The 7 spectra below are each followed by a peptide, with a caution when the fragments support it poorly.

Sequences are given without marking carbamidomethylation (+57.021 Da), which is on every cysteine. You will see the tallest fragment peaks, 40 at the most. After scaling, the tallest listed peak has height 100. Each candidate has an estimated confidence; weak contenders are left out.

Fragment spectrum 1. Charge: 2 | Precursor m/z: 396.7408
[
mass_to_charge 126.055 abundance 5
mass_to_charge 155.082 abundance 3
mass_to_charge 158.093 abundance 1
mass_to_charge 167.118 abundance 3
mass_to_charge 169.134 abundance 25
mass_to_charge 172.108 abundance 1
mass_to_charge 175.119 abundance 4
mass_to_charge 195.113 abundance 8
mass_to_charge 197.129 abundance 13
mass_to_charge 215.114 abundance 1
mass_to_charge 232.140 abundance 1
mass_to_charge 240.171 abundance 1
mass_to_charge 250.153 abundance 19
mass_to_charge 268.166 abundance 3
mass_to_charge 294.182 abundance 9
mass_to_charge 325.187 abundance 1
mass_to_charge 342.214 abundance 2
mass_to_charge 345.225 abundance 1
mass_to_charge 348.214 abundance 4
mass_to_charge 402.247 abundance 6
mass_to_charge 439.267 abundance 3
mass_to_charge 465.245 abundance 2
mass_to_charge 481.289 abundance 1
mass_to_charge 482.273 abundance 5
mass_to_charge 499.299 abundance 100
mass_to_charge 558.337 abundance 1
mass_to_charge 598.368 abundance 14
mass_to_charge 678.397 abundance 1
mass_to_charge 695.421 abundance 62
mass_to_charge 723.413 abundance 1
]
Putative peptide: PPVPGIGR (prob. 99%)
Mass error: +2.1 ppm | Cleavages seen: 7 of 7 | Stretches of unproven order: none
Explained peaks:
155.082	PG internal
158.093	y1-NH3
167.118	a2
169.134	PV-CO internal
175.119	y1
195.113	b2
197.129	PV internal
215.114	y2-NH3
232.140	y2
250.153	y5 2+
268.166	PGI internal
294.182	b3
325.187	PGIG internal
345.225	y3
348.214	y7 2+
402.247	y4
482.273	y5-NH3
499.299	y5
598.368	y6
678.397	y7-NH3
695.421	y7

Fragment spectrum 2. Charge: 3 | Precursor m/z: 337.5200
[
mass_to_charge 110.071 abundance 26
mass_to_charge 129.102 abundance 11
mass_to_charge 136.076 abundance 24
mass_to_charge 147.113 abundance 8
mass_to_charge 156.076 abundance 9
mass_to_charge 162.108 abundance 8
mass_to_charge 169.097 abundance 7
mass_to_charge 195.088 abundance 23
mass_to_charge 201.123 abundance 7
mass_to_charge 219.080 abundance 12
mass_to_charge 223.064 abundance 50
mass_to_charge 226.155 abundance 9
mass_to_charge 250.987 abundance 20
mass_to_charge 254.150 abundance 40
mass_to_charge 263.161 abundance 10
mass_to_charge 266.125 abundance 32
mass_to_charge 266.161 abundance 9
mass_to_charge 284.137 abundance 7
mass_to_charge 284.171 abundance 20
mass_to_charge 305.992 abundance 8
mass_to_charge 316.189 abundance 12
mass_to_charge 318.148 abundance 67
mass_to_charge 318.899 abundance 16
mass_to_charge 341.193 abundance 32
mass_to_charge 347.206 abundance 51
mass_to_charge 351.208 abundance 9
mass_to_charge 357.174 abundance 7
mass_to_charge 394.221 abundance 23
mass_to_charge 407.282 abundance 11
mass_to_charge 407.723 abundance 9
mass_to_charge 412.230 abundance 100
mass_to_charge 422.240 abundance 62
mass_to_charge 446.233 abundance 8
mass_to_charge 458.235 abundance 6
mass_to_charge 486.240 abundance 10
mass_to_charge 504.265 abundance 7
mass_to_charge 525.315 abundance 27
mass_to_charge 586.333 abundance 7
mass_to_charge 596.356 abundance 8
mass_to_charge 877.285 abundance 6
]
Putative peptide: M[Oxidation]AVPALAGHK (prob. 99%)
Mass error: +0.3 ppm | Cleavages seen: 8 of 9 | Protein: Epidermal growth factor-like protein 6 (EGFL6, Q8IUX8) | Stretches of unproven order: M1-A2
Explained peaks:
110.071	imm(H)
129.102	y1-H2O
147.113	y1
169.097	PA internal
195.088	GH internal
219.080	b2
254.150	b3-CH4SO
263.161	y5 2+
266.125	AGH internal
266.161	y2-H2O
284.171	y2
316.189	precursor-CH4SO 3+
318.148	b3
341.193	y3
347.206	y7 2+
394.221	y4-H2O
412.230	y4
422.240	b5-CH4SO
486.240	b5
525.315	y5
596.356	y6

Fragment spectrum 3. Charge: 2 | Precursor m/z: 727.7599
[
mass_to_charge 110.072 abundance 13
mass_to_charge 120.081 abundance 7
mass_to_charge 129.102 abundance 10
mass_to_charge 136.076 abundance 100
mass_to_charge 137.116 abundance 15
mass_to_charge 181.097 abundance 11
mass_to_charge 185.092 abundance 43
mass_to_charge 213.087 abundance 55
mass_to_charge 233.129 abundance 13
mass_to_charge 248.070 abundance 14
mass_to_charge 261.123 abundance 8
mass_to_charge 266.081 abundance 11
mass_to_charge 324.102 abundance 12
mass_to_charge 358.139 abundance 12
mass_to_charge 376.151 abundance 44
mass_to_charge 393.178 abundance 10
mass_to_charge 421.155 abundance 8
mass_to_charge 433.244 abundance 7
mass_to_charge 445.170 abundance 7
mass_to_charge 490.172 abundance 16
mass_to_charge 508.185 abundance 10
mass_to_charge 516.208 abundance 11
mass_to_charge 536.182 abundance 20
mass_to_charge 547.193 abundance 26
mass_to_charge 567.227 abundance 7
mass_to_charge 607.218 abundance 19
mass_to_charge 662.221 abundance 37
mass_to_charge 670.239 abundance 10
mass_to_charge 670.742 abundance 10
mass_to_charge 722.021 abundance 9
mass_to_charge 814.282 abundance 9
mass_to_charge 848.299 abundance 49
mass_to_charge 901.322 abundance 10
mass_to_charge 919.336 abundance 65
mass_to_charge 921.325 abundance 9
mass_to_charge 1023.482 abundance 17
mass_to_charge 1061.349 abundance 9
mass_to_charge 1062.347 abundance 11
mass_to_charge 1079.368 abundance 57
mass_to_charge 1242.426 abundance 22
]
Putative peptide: DPYCAWDGHSCS (prob. 99%)
Mass error: +1.8 ppm | Cleavages seen: 9 of 11 | Protein: Semaphorin-3C (SEMA3C, Q99985) | Stretches of unproven order: H9-S10, C11-S12
Explained peaks:
110.072	imm(H)
136.076	imm(Y)
185.092	a2
213.087	b2
233.129	PY-CO internal
248.070	y2-H2O
261.123	PY internal
266.081	y2
324.102	YC internal
358.139	b3-H2O
376.151	b3
421.155	PYC internal
490.172	y4
508.185	a4
536.182	b4
547.193	y5
607.218	b5
662.221	y6
670.239	y11 2+
670.742	y11 2+ isotope
848.299	y7
901.322	y8-H2O
919.336	y8
1061.349	y9-H2O
1062.347	y9-H2O isotope
1079.368	y9
1242.426	y10

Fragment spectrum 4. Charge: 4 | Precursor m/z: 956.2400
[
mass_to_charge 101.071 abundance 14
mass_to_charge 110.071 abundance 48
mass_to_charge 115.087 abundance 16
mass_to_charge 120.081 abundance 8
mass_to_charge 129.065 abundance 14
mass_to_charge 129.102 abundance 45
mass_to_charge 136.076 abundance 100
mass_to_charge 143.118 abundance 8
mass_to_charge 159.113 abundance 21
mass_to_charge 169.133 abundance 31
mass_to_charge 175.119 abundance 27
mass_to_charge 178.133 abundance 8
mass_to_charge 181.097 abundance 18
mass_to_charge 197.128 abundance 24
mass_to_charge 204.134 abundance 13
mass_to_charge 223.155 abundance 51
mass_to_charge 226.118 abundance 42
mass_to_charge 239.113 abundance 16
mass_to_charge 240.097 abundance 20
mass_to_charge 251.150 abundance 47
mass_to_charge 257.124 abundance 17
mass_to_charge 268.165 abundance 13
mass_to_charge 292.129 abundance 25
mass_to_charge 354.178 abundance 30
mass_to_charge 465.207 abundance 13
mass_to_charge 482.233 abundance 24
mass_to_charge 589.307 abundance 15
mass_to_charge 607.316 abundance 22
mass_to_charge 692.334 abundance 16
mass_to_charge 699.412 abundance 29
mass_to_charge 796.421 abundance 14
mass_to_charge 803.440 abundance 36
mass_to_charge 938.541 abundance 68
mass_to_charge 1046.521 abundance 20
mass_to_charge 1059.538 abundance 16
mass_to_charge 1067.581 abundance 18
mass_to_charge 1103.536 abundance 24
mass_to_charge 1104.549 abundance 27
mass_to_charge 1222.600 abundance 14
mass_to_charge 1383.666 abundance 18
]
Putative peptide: HIPTSAPVYQQPQQQPVAQSYGGYKEPAAPVSIQR isolated at M+1 (prob. 70%)
Explained peaks:
101.071	imm(Q)
110.071	imm(H)
136.076	imm(Y)
169.133	PV-CO internal
175.119	y1
197.128	PV internal
223.155	a2
226.118	QP internal
251.150	b2
257.124	QQ internal
268.165	APV internal
292.129	YQ internal
354.178	QQP internal
482.233	QQPQ internal
589.307	b6-H2O
607.316	b6
699.412	y6
803.440	b8
938.541	y9
1059.538	y20 2+
1067.581	y10

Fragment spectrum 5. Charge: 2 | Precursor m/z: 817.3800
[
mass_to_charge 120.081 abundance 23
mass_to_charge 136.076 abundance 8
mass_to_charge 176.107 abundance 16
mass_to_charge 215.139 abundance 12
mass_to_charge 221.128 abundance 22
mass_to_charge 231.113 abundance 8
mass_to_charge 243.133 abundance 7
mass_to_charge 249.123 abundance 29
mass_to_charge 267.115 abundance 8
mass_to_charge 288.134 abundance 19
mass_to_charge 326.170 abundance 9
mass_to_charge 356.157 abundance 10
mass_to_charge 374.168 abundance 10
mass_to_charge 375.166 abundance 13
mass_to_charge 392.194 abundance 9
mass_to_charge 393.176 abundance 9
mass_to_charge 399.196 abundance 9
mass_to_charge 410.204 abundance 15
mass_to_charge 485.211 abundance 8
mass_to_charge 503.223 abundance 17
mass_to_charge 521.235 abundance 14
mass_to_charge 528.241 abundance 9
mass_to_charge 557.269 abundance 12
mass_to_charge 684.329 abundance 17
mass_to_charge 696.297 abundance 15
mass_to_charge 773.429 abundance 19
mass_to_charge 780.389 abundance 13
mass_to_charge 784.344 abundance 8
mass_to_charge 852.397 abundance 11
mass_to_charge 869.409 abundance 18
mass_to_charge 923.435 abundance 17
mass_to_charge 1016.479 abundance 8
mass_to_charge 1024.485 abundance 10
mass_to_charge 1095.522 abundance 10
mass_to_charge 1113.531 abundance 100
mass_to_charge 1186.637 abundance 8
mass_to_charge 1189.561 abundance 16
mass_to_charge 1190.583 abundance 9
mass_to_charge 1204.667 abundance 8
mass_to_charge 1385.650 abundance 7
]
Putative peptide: FTGSQPFGQGVEHATA (prob. 99%)
Mass error: -4.8 ppm | Cleavages seen: 8 of 15 | Protein: Thrombospondin-1 (THBS1, P07996) | Stretches of unproven order: F1-T2, G3-S4, G8-Q9, G10-V11, H13-A16
Explained peaks:
120.081	imm(F)
221.128	a2
231.113	b2-H2O
249.123	b2
288.134	b3-H2O
374.168	TGSQ internal
375.166	b4-H2O
393.176	b4
399.196	y4
503.223	b5-H2O
521.235	b5
528.241	y5
557.269	y11 2+
684.329	y7
869.409	y9
1016.479	y10
1095.522	y11-H2O
1113.531	y11
1385.650	y14

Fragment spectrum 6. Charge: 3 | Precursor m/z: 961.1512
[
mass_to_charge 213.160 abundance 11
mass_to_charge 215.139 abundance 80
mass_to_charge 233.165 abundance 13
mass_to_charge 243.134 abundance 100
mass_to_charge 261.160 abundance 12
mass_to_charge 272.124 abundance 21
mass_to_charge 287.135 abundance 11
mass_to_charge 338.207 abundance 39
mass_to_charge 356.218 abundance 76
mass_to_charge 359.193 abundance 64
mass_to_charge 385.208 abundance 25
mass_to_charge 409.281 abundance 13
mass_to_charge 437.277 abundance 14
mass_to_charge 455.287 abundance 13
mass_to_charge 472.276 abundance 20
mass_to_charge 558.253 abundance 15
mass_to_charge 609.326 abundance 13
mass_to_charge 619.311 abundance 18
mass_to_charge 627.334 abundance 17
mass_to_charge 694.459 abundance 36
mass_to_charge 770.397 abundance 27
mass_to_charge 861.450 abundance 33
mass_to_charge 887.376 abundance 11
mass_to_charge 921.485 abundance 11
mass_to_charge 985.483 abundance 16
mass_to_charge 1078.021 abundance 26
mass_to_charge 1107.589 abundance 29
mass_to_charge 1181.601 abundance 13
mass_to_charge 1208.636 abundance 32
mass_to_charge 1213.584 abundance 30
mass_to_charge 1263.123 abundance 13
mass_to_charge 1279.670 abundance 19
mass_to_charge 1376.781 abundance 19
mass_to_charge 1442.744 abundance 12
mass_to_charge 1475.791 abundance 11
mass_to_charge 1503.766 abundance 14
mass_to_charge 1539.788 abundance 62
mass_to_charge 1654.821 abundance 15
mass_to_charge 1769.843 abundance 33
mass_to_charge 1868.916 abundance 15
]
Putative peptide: EILVGDVGQTVDDPYATFVKM[Oxidation]LPDKD (prob. 55%)
Explained peaks:
215.139	a2
243.134	b2
272.124	VGD internal
287.135	GQT internal
338.207	b3-H2O
356.218	b3
385.208	LVGD internal
437.277	b4-H2O
455.287	b4
609.326	b6-H2O
627.334	b6
1208.636	b12-H2O
1654.821	b16-H2O

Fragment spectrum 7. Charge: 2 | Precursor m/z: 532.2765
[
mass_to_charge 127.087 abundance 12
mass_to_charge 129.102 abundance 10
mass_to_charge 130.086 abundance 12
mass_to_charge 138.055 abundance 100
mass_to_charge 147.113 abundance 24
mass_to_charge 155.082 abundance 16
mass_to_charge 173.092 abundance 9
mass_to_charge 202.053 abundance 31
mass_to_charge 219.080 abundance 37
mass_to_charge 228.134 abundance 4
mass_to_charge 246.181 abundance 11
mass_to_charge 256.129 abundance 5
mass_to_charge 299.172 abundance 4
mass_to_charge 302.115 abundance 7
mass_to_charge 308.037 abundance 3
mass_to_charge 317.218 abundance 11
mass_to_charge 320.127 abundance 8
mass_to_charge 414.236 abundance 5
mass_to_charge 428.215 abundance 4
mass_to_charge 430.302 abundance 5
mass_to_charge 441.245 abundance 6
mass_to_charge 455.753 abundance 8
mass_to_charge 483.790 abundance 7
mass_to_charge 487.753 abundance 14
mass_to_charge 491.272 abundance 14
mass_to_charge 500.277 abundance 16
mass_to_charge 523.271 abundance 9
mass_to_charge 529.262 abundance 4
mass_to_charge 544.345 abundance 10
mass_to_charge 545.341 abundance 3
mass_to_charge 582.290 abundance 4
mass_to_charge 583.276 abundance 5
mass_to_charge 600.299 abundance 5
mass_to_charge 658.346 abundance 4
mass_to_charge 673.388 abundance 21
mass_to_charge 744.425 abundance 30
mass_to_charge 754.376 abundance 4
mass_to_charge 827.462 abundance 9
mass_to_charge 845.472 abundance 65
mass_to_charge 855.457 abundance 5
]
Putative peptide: AM[Oxidation]TAENLAVK (prob. 99%)
Mass error: +0.5 ppm | Cleavages seen: 8 of 9 | Protein: 3-ketoacyl-CoA thiolase, mitochondrial (ACAA2, P42765) | Stretches of unproven order: A1-M2
Explained peaks:
129.102	y1-H2O
130.086	y1-NH3
147.113	y1
155.082	b2-CH4SO
173.092	TA internal
219.080	b2
228.134	NL internal
246.181	y2
256.129	b3-CH4SO
299.172	NLA internal
302.115	b3-H2O
317.218	y3
320.127	b3
414.236	y8-H2O 2+
428.215	AENL internal
430.302	y4
487.753	y9-H2O 2+
500.277	precursor-CH4SO 2+
523.271	precursor-H2O 2+
544.345	y5
673.388	y6
744.425	y7
754.376	b8-CH4SO
827.462	y8-H2O
845.472	y8

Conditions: Organism(s): Homo sapiens. These are HCD spectra.